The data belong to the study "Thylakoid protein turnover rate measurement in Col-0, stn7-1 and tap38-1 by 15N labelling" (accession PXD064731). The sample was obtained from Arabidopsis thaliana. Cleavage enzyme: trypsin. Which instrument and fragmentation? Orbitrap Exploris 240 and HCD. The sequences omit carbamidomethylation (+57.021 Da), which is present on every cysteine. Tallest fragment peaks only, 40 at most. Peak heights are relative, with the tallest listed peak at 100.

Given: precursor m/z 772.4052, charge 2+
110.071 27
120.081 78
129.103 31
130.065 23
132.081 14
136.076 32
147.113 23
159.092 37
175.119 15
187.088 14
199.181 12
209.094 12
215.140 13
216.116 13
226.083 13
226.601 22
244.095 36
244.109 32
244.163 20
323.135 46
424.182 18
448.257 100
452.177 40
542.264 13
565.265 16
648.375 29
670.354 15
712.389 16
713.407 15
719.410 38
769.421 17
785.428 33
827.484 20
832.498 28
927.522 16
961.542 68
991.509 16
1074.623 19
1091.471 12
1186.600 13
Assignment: EPNEIEIASLPGFK - secure, 99%
Theoretical neutral mass: 1542.7930 Da
Cleavages seen: 7 of 13
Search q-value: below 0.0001
Measured neutral mass: 1542.796 Da
Fragment matches: 448.257 -> y4 | 120.081 -> imm F | 961.542 -> y9 | 323.135 -> b3-H2O | 452.177 -> b4-H2O | 719.410 -> y7 | 244.095 -> int NE | 129.103 -> y1-H2O | 648.375 -> y6 | 832.498 -> y8 | 147.113 -> y1 | 1074.623 -> y10 | 565.265 -> b5-H2O | 226.083 -> int NE-H2O | 209.094 -> b2-H2O